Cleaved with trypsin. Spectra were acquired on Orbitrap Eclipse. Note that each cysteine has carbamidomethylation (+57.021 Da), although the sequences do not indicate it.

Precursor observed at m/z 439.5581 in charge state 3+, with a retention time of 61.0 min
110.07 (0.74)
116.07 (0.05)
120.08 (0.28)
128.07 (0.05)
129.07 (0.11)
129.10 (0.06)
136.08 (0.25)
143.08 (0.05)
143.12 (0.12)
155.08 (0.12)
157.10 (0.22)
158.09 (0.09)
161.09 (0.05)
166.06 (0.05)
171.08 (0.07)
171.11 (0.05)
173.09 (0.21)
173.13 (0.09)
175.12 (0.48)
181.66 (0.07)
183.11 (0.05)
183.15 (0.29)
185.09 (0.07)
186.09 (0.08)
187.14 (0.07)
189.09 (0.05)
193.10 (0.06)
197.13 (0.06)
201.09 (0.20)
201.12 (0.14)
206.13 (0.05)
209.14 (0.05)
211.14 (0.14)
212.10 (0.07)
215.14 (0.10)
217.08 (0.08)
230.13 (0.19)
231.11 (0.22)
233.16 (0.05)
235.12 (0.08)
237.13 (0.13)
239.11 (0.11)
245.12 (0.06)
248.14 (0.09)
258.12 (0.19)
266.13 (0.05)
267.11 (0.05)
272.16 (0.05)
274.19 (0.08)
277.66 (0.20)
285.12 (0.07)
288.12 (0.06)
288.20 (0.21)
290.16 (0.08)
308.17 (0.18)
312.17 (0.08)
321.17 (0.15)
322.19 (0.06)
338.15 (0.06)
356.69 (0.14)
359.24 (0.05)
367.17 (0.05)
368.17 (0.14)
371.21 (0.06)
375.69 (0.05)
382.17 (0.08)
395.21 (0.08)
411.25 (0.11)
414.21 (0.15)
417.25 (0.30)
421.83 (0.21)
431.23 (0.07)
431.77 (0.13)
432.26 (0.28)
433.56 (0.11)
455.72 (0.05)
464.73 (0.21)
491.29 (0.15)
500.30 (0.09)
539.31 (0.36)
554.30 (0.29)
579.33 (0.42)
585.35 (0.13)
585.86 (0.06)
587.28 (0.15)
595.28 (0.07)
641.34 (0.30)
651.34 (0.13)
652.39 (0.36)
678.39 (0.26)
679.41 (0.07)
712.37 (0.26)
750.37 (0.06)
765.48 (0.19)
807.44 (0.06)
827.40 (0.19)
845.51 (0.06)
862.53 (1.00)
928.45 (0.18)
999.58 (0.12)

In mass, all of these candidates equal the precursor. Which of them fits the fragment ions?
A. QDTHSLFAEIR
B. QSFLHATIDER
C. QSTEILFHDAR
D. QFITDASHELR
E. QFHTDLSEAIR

The answer is D, QFITDASHELR. b and y ions with a match: 4 for A, 1 for B, 1 for C, 13 for D and 3 for E.

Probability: 99%
Annotation: 110.07 [H immonium]; 120.08 [F immonium]; 158.09 [y1-NH3]; 175.12 [y1]; 248.14 [a2]; 258.12 [b2-H2O]; 277.66 [y4++]; 288.12 [int. TDA]; 288.20 [y2]; 312.17 [y5-H2O++]; 321.17 [y5++]; 356.69 [y6++]; 371.21 [b3-H2O]; 414.21 [y7++]; 417.25 [y3]; 433.56 [p-H2O+++]; 455.72 [y8-H2O++]; 464.73 [y8++]; 554.30 [y4]; 587.28 [b5-H2O]; 641.34 [y5]; 712.37 [y6]; 827.40 [y7]; 928.45 [y8]